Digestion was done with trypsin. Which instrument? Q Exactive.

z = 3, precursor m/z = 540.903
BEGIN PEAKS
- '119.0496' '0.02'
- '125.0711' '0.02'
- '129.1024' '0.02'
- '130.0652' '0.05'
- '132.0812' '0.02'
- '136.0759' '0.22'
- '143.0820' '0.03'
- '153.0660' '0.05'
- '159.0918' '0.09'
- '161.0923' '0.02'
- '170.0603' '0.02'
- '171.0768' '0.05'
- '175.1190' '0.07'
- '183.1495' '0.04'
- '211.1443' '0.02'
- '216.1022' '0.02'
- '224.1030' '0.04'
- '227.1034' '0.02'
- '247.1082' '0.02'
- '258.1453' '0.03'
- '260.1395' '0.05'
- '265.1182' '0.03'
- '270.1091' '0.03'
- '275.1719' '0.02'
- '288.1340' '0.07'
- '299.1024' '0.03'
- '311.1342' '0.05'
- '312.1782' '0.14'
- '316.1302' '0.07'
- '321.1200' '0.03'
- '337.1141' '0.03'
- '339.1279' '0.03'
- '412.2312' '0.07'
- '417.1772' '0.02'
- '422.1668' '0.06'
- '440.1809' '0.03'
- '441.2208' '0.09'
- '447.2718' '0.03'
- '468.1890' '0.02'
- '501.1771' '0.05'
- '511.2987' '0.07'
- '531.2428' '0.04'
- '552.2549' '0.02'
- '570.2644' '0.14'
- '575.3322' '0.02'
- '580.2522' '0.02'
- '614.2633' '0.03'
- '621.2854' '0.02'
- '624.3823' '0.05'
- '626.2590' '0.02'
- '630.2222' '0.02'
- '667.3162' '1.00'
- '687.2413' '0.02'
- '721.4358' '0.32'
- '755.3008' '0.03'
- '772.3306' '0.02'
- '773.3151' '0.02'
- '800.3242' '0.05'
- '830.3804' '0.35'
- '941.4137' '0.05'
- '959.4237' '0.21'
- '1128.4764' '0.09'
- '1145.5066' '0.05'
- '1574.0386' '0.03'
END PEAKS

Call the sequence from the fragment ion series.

A neutral mass of 1619.687 Da follows from the precursor at m/z 540.903 with charge 3+.

Here is the y series, read from the C-terminus and starting from water plus a proton (19.018):
y1 175.1190: +156.1012 = R
y2 312.1782: +137.0592 = H
y3 441.2208: +129.0426 = E
y4 570.2644: +129.0436 = E
y5 667.3162: +97.0518 = P
y6 830.3804: +163.0642 = Y
y7 959.4237: +129.0433 = E
y8 1145.5066: +186.0829 = W
Mass difference, last y ion to MH+: 475.19 = an open gap

Putting the steps together: [gap 475.19]WEYPEEHR. This is not a full sequence.

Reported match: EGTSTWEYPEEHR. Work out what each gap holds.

EGTST weighs 475.191, for the gap of 475.19.
The peptide's calculated mass is 1619.685 Da.

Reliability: 0.99
Fragment ions:
175.1190,y1
312.1782,y2
441.2208,y3
570.2644,y4
667.3162,y5
830.3804,y6
959.4237,y7
1145.5066,y8
552.2549,y4-18
941.4137,y7-18
1128.4764,y8-17
270.1091,b3-18
773.3151,b7-18
227.1034,internal-PE
260.1395,internal-TW-28
288.1340,internal-TW
316.1302,internal-WE
417.1772,internal-TWE
136.0759,immonium Y
159.0918,immonium W
Probable co-eluting peptide: LPC[+57.0215]NEEGVPLVHQK [z=3] - b2 211.1443, y2 275.1719, y3 412.2312, y4 511.2987, b5 614.2633, y5 624.3823, y6 721.4358, b7 800.3242